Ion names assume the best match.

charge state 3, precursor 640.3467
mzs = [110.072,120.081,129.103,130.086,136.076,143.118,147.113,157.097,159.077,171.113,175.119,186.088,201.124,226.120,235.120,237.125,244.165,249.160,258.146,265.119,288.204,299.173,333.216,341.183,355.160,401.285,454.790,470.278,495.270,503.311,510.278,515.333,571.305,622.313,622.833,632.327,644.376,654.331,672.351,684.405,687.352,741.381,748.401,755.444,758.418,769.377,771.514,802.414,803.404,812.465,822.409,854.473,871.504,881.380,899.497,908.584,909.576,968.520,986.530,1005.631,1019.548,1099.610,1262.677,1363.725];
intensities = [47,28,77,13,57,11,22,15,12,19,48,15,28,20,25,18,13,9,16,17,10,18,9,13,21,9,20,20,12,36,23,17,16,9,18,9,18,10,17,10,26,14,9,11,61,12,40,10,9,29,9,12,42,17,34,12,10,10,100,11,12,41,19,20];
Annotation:
ion	m/z
y1 +K	147.113
y3 +SV	333.216
y4 +H	470.278
y6 +LT	684.405
y7 +A	755.444
y8 +G	812.465
y9 +S	899.497
y10 +S	986.530
y11 +I	1099.610
y12 +Y	1262.677
y13 +T	1363.725
b2 +IG	171.113
b3 +Q	299.173
y1-H2O	129.103
y1-NH3	130.086
y10-H2O	968.520
y12-H2O^2	622.833
b8-H2O	802.414
a2	143.118
TGV internal	258.146
H immonium	110.072
Y immonium	136.076
Interpretation: IGQTGVTYISSGALTHSVK, near certain
Modified residues: none; Elemental formula: C84H139N23O28; Monoisotopic mass: 1918.0160 Da; Mass error: +1.2 ppm; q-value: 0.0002; Stretches of unproven order: I1-G2, T4-V6, L14-T15, S17-V18

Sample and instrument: The protease here was trypsin. These are HCD spectra.